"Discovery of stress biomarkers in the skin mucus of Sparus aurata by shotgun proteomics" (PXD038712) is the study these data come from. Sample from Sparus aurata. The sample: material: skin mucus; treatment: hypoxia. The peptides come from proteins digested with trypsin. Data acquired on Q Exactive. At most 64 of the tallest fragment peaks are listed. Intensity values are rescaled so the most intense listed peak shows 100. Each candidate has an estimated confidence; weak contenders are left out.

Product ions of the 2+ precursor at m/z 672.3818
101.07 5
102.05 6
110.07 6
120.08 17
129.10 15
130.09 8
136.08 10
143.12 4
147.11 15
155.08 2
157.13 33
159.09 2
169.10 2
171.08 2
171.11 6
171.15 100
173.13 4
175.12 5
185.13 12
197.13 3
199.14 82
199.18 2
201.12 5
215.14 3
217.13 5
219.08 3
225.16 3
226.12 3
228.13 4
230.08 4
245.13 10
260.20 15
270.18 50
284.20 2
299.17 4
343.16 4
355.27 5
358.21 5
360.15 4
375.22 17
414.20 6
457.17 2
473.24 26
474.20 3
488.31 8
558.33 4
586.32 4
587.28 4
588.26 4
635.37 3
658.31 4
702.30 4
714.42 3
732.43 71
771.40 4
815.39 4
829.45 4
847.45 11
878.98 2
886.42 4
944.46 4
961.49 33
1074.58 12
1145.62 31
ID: VVAINDPFIDLK
How sure: confident
Lower-ranked matches: -
Mods: none
Molecular formula: C63H102N14O18
Theoretical neutral mass: 1342.7497 Da
Precursor mass error: -0.5 ppm
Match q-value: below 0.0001
Source protein: Glyceraldehyde-3-phosphate dehydrogenase (GAPDHS, A0A671WFH9)
Location: 29-40
Taxon: Sparus aurata
Observed mass: 1342.749 Da
Residues the ladder does not order: none
Labelled peaks: [(147.11, "y1"), (260.20, "y2"), (375.22, "y3"), (488.31, "y4"), (635.37, "y5"), (732.43, "y6"), (847.45, "y7"), (961.49, "y8"), (1074.58, "y9"), (1145.62, "y10"), (199.14, "b2"), (270.18, "b3"), (129.10, "y1-H2O"), (130.09, "y1-NH3"), (714.42, "y6-H2O"), (829.45, "y7-H2O"), (944.46, "y8-NH3"), (171.15, "a2"), (143.12, "int. VA-CO"), (157.13, "int. AI-CO"), (171.11, "int. VA"), (185.13, "int. AI"), (217.13, "int. PF-CO"), (228.13, "int. IN"), (230.08, "int. ND"), (245.13, "int. PF"), (284.20, "int. VAI"), (299.17, "int. AIN"), (343.16, "int. IND"), (358.21, "int. PFI"), (360.15, "int. DPF"), (414.20, "int. AIND"), (473.24, "int. DPFI"), (474.20, "int. NDPF"), (586.32, "int. PFIDL"), (120.08, "immonium F")]